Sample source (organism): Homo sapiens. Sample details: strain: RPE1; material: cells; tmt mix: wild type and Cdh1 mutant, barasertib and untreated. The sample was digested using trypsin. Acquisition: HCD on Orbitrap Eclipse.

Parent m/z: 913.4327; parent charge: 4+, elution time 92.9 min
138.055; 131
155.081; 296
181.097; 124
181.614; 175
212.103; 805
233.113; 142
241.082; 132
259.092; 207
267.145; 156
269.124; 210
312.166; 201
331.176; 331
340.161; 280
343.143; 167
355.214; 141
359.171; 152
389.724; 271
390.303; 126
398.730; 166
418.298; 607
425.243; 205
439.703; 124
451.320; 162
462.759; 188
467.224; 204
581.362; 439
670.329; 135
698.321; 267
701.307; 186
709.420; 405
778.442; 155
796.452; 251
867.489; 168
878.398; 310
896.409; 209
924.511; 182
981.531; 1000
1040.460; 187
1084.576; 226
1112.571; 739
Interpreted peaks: {"y2": 233.113, "b1": 418.298, "b2": 581.362, "b3": 709.420, "b4": 796.452, "b5": 867.489, "b6": 924.511, "b7": 981.531, "b8": 1112.571, "b4-18": 778.442, "a1": 390.303, "a8": 1084.576, "PGG internal": 212.103, "PGGG internal": 269.124, "PGGGA internal": 340.161, "GGMP internal": 343.143, "PGGF internal": 359.171, "PPSGGA internal": 467.224}
Best match: (tmtpro)-LYQSAGGMPGGMPGGFPGGGAPPSGGASSGPTIEEVD
Estimated probability: 90%
Modifications: a TMTpro tag on the N-terminus
Chemical formula: C151[13C]7H241N39[15N]2O54S2
Mass error: +0.8 ppm
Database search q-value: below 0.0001
From protein: Heat shock cognate 71 kDa protein (HSPA8, P11142)
Residues: 610-646
Organism: Homo sapiens